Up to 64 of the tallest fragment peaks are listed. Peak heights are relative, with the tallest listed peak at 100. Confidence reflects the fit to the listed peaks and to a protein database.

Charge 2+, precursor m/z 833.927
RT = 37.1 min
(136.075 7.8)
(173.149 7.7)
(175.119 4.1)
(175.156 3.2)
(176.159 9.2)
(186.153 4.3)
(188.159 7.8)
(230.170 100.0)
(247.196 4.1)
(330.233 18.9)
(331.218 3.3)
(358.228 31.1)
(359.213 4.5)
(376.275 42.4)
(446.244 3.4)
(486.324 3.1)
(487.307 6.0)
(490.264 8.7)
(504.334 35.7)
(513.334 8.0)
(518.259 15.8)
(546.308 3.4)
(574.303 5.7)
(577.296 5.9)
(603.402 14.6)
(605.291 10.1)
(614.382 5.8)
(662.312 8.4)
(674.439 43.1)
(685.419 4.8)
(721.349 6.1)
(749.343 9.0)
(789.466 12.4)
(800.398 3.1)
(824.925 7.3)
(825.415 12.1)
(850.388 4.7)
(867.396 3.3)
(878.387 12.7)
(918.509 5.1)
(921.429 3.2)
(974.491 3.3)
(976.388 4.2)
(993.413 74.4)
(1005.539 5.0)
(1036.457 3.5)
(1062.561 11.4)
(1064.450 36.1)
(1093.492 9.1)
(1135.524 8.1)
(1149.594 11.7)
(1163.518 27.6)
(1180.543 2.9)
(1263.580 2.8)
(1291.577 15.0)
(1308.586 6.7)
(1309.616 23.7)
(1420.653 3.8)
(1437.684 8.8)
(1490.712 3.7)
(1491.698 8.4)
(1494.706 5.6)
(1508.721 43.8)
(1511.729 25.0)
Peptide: (+229.16)-QC(+57.02)SGSEDAVQK(+229.16) (confidence 0.99)
PTMs: a TMT 6/10/11-plex tag on the N-terminus, carbamidomethylation on C2 and a TMT 6/10/11-plex tag on K11
Molecular formula: C62[13C]8H117N17[15N]2O25S
Backbone bonds with an ion: 10 of 10
Species: Drosophila melanogaster
Neutral mass: 1665.839 Da
Assigned peaks: {"y1": 376.28, "y2": 504.33, "y3": 603.40, "y4": 674.44, "y5": 789.47, "y6": 918.51, "y7": 1005.54, "y8": 1062.56, "y9": 1149.59, "y10": 1309.62, "b1": 358.23, "b2": 518.26, "b3": 605.29, "b4": 662.31, "b5": 749.34, "b6": 878.39, "b7": 993.41, "b8": 1064.45, "b9": 1163.52, "b10": 1291.58, "y2-18": 486.32, "y2-17": 487.31, "b7-17": 976.39, "a1": 330.23, "a2": 490.26, "a3": 577.30, "a5": 721.35, "a6": 850.39, "a8": 1036.46, "a9": 1135.52, "a10": 1263.58, "precursor-18^2+": 824.93, "precursor-17^2+": 825.42, "cleaved tag": 230.17}

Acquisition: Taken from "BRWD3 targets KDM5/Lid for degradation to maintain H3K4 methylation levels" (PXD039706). The sample derives from Drosophila melanogaster. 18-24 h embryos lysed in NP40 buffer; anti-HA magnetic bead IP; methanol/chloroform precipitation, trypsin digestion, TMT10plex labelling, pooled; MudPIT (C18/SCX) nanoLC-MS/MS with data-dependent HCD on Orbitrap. Recorded for this sample: material: embryos; time: 18-24 h after egg laying; extract: anti-HA immunoprecipitation; mixed conditions: BRWD3-HA IP and Oregon-R control IP, 3 replicates each. Protease for the digest: trypsin. Instrument = Orbitrap Fusion; fragmentation = HCD.